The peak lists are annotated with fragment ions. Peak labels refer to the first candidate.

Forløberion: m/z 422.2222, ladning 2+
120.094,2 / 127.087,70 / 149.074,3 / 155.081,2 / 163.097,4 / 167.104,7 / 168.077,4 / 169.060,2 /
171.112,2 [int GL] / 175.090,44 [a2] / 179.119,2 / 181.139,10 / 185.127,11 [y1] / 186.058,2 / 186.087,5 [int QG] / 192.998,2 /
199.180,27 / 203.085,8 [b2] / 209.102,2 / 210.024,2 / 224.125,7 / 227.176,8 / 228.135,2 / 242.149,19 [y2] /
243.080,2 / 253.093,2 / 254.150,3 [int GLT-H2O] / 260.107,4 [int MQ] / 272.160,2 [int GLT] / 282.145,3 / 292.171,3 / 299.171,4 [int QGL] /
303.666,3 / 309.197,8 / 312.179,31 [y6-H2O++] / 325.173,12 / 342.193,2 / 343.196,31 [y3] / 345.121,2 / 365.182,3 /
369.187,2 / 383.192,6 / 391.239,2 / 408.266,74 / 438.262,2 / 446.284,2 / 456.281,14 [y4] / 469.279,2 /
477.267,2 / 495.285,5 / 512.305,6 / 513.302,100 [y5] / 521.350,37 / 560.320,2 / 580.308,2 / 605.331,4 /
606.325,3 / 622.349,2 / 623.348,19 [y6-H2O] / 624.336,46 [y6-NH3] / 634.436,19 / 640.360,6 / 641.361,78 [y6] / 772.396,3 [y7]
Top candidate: AMQGLTGR[Label:13C(6)15N(4)] (0.99)
Modifications: a heavy SILAC label on R8
Mass error: -1.1 ppm
Explained intensity: 53%
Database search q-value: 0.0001
From protein: Splicing factor U2AF 65 kDa subunit (U2AF2, P26368)
Residues: 445-452
Taxon: Homo sapiens
Neutral mass: 842.430 Da
Residues whose order the peaks leave open: none

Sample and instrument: Sample species: Homo sapiens. Sample details: strain: HEK293T; material: cells; extract: FLAG pull-down of PP7-tagged RNA. Proteolytic enzyme: trypsin. Recorded with HCD fragmentation (instrument: Orbitrap Fusion).